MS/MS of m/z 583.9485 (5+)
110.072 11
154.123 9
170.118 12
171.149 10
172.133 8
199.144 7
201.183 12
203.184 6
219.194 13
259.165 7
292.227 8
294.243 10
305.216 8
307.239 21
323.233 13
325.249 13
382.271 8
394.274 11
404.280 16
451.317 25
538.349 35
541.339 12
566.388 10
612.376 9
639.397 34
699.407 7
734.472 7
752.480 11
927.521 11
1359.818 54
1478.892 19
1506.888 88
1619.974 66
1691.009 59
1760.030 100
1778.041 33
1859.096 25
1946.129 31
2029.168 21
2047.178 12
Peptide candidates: {"[+304.2054]-VHASLDK[+304.2054]FLASVSTVLTSK[+304.2054]": "99%"}
Elemental formula: C111[13C]21H223N32[15N]3O37; Theoretical neutral mass: 2914.7260 Da; Bonds covered: 14 of 18; Source protein: Hemoglobin subunit alpha (HBA1, P69905); Taxon: Homo sapiens; Order not fixed by the main ion series: L5-D6, V12-V15
Fragment annotation: 110.072 (immonium H), 404.280 (b1+), 451.317 (y1+), 538.349 (y2+), 541.339 (b2+), 612.376 (b3+), 639.397 (y3+), 699.407 (b4+), 734.472 (y4-H2O+), 752.480 (y4+), 927.521 (b6+), 1359.818 (b7+), 1478.892 (a8+), 1506.888 (b8+), 1619.974 (b9+), 1691.009 (b10+), 1760.030 (b11-H2O+), 1778.041 (b11+), 1859.096 (b12-H2O+), 1946.129 (b13-H2O+), 2047.178 (b14-H2O+)

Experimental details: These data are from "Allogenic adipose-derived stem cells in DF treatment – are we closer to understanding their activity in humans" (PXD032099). The sample is from Homo sapiens. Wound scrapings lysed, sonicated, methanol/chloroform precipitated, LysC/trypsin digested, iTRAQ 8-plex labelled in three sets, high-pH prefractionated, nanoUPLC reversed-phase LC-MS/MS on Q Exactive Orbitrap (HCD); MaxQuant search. Conditions of this sample: material: wound scraping; clinical group: neuropathic diabetic foot ulcer. Cleavage enzyme: trypsin. The data come from Q Exactive. The peak lists were processed by MaxQuant, which moves fragments of known charge to their 1+ m/z.